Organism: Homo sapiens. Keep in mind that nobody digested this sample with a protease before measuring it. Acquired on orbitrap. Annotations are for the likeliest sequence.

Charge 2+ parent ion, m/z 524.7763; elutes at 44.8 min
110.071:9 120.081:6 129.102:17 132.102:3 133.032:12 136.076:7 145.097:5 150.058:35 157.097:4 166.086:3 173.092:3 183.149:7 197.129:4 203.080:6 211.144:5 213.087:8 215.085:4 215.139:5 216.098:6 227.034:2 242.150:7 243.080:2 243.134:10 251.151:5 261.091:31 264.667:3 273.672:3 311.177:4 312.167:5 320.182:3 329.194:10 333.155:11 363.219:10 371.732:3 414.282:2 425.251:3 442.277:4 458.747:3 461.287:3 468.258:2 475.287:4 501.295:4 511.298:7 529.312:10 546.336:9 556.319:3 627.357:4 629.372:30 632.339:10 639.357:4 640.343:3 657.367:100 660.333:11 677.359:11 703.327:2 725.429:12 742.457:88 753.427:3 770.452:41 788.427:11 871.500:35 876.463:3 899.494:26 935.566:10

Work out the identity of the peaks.
150.058	y1
876.463	y7
173.092	b2
329.194	b3
442.277	b4
529.312	b5
657.367	b6
770.452	b7
899.494	b8
261.091	y2-H2O
703.327	y6-NH3
312.167	b3-NH3
425.251	b4-NH3
511.298	b5-H2O
639.357	b6-H2O
640.343	b6-NH3
320.182	b6-H2O++
753.427	b7-NH3
145.097	a2
414.282	a4
629.372	a6
742.457	a7
871.500	a8
215.139	LE-CO internal
216.098	SQ internal
242.150	QL internal
243.134	LE internal

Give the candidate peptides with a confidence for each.
* TARISQLEM (0.99)
Likely co-fragmented peptide: IPLHLKSQL, charge 2, m/z 524.83; its peaks: y1 132.102, b2 211.144, b4 461.287, y4 475.287, y6 725.429, y8 935.566